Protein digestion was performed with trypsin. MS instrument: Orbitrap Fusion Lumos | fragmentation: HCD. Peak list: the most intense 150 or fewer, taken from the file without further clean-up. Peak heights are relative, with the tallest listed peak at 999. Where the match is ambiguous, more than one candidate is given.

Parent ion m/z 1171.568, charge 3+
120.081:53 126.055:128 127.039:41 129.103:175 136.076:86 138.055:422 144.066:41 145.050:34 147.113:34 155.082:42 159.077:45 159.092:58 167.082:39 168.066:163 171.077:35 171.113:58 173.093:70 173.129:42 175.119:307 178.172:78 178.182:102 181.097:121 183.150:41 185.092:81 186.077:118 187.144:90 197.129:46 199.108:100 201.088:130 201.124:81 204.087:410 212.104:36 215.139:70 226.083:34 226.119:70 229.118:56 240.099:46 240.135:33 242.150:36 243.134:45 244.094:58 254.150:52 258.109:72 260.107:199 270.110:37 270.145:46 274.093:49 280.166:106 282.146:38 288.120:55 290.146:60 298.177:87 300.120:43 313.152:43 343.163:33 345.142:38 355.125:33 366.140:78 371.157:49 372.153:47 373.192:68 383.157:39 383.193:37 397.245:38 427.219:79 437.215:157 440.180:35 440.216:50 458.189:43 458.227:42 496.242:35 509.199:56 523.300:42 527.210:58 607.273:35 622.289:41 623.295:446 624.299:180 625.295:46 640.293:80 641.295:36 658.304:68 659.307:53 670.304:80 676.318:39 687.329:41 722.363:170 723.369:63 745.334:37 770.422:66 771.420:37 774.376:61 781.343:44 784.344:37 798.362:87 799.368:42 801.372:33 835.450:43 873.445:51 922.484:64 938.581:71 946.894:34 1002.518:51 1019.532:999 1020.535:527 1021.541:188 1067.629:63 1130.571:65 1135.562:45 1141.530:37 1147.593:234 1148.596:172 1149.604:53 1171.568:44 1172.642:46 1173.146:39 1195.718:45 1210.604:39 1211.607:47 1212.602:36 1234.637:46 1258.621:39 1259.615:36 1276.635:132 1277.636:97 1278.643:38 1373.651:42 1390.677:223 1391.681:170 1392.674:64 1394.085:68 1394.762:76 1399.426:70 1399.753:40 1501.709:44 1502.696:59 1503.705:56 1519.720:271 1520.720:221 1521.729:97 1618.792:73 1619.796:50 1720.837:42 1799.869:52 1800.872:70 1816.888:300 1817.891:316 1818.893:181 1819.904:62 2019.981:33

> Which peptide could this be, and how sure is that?
AESTSSISSTNSLSAATTPTVENEQPSLVWFDR (0.99)

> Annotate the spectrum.
120.081 immonium F, 159.077 int(SA), 159.092 immonium W, 167.082 int(PS-H2O), 171.113 int(TP-CO), 173.093 a2, 173.129 int(SI-CO), 175.119 y1, 181.097 int(TP-H2O), 185.092 int(PS), 199.108 int(TP), 201.088 b2, 201.124 int(SI), 226.083 int(EN-H2O), 226.119 int(QP), 229.118 int(VE), 240.099 int(EQ-H2O), 244.094 int(EN), 258.109 int(EQ), 270.110 b3-H2O, 280.166 int(PTV-H2O), 288.120 b3, 290.146 y2, 298.177 int(PTV), 313.152 int(QPS), 343.163 int(VEN), 371.157 b4-H2O, 372.153 int(NEQ), 397.245 int(PSLV), 427.219 int(PTVE), 437.215 y3, 458.189 b5-H2O, 623.295 y4, 624.299 y4 13C, 658.304 b7-H2O, 659.307 b7-H2O 13C, 670.304 int(PTVENE), 676.318 b7, 687.329 y11-NH3++, 722.363 y5, 723.369 y5 13C, 745.334 b8-H2O, 835.450 y6, 922.484 y7, 1019.532 y8, 1020.535 y8 13C, 1021.541 y8 13C2, 1130.571 y9-NH3, 1147.593 y9, 1148.596 y9 13C, 1149.604 y9 13C2, 1171.568 p+++, 1258.621 y10-H2O, 1259.615 y10-H2O 13C, 1276.635 y10, 1277.636 y10 13C, 1278.643 y10 13C2, 1373.651 y11-NH3, 1390.677 y11, 1391.681 y11 13C, 1392.674 y11 13C2, 1501.709 y12-H2O, 1502.696 y12-NH3, 1503.705 y12-NH3 13C, 1519.720 y12, 1520.720 y12 13C, 1521.729 y12 13C2, 1618.792 y13, 1619.796 y13 13C, 1799.869 y15-NH3, 1800.872 y15-NH3 13C, 1816.888 y15, 1817.891 y15 13C, 1818.893 y15 13C2, 1819.904 y15 13C3

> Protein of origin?
SH3-containing GRB2-like protein 3-interacting protein 1 (SGIP1, Q9BQI5, Homo sapiens), residues 503 to 535; the same sequence is also encoded elsewhere (other genes: 3).

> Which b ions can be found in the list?
b2, b3 and b7.

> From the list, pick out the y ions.
y1, y2, y3, y4, y5, y6, y7, y8, y9, y10, y11, y12, y13 and y15.